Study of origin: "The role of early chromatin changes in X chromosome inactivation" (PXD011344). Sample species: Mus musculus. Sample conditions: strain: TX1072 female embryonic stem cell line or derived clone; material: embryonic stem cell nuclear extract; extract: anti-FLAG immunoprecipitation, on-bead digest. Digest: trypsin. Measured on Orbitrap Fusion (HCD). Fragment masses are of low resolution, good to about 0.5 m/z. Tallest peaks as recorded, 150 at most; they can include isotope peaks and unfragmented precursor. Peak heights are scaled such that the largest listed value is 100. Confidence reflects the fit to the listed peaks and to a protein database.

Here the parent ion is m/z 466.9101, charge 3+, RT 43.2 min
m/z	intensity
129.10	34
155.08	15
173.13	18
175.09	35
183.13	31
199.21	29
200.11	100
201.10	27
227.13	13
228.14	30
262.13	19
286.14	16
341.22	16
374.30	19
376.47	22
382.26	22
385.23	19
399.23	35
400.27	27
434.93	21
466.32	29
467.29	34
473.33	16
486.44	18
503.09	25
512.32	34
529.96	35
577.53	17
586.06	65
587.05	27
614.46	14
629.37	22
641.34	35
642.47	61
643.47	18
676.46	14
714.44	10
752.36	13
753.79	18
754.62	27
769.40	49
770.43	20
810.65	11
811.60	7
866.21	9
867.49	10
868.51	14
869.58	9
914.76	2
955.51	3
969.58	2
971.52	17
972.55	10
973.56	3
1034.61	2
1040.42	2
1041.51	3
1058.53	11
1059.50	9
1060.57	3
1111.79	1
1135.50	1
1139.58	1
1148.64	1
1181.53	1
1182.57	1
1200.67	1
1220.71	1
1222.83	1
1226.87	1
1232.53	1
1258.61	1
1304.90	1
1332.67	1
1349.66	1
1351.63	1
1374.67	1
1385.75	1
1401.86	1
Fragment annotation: 175.09 y1, 262.13 y2, 399.23 y3, 512.32 y4, 641.34 y5, 769.40 y6, 385.23 y6++, 868.51 y7, 434.93 y7++, 971.52 y8, 486.44 y8++, 1058.53 y9, 529.96 y9++, 586.06 y10++, 228.14 b2, 341.22 b3, 382.26 y3-NH3, 752.36 y6-NH3, 1041.51 y9-NH3, 577.53 y10-H2O++, 200.11 a2, 770.43 y6 13C, 869.58 y7 13C, 972.55 y8 13C, 1059.50 y9 13C
ID: NLLSCVQEIHSR (0.99)
Chemical formula: C58H99N19O19S
Mass error: -0.0 ppm
Matched intensity: 51%
Protein: Midasin (Mdn1, A2ANY6)
Taxon: Mus musculus
Observed mass: 1397.708 Da
Order not fixed by the main ion series: N1-L2